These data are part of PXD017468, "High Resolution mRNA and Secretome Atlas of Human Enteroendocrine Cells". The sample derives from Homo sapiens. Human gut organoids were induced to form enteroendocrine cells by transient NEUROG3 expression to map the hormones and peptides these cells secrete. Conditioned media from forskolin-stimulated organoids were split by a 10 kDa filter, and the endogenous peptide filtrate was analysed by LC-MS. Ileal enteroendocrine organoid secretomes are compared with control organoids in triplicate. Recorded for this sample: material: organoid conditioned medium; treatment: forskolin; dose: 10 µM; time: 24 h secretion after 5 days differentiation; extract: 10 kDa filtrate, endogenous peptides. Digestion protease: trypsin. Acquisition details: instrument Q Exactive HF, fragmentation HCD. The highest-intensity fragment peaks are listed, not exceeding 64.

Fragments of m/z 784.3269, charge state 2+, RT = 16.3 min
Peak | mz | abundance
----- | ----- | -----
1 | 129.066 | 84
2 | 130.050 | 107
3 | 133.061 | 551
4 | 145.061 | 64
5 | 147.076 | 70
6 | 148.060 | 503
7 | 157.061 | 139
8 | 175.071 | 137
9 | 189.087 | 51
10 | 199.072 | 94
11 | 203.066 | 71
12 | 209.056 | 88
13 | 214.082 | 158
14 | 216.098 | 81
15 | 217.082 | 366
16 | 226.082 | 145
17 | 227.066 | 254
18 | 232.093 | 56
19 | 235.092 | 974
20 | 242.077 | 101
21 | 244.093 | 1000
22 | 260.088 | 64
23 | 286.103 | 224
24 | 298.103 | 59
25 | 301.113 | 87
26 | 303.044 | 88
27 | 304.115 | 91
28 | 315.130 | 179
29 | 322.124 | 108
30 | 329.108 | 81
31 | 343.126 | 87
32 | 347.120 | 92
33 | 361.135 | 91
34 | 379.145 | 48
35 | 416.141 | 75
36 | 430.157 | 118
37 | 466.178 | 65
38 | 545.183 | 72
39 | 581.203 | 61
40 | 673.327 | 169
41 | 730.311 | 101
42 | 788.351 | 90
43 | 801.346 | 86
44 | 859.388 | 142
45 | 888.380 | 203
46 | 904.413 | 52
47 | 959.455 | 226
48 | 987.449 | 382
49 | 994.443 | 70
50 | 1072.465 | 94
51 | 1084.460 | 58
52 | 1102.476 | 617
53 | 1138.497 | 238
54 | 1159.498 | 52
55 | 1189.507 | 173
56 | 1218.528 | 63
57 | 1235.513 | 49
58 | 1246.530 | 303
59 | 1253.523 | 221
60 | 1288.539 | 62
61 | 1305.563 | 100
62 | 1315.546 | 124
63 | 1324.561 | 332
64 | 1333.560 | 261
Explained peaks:
- 244.093: b2
- 235.092: y2
- 1102.476: b11
- 148.060: y1
- 987.449: b10
- 217.082: y2-H2O
- 1324.561: y14
- 1246.530: b13
- 1333.560: b14
- 227.066: b2-NH3
- 1138.497: y12
- 959.455: a10
- 1253.523: y13
- 888.380: b9
- 315.130: b3
- 1189.507: b12
- 214.082: internal-SGS-H2O
- 226.082: b2-H2O
- 157.061: internal-SS-H2O
- 175.071: internal-SS
- 1315.546: b14-H2O
- 430.157: b4
- 322.124: y3
- 130.050: y1-H2O
- 730.311: b7
- 242.077: internal-DGS-H2O
- 1305.563: a14
- 347.120: internal-DSGS
- 304.115: y3-H2O
- 361.135: y4-H2O
- 801.346: b8
- 216.098: a2
- 203.066: internal-DS
- 994.443: y10
- 147.076: internal-SS-CO
- 466.178: y5
- 145.061: internal-GS
- 260.088: internal-DGS
- 1218.528: a13
- 581.203: y6
- 298.103: b3-NH3
- 1084.460: b11-H2O
- 232.093: internal-SGS
- 1235.513: y13-H2O
- 379.145: y4
Proposed peptide: DQADGSRASVDSGSSE (confidence 99%)
Modified residues: none
Calculated mass: 1566.6394 Da
Precursor error: -0.1 ppm
Intensity explained: 80%
Backbone bonds with an ion: 13 of 15
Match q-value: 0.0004
Protein: Polymeric immunoglobulin receptor (PIGR, P01833)
Taxon: Homo sapiens
Precursor neutral mass: 1566.639 Da
Order not fixed by the main ion series: D1-Q2, G5-S6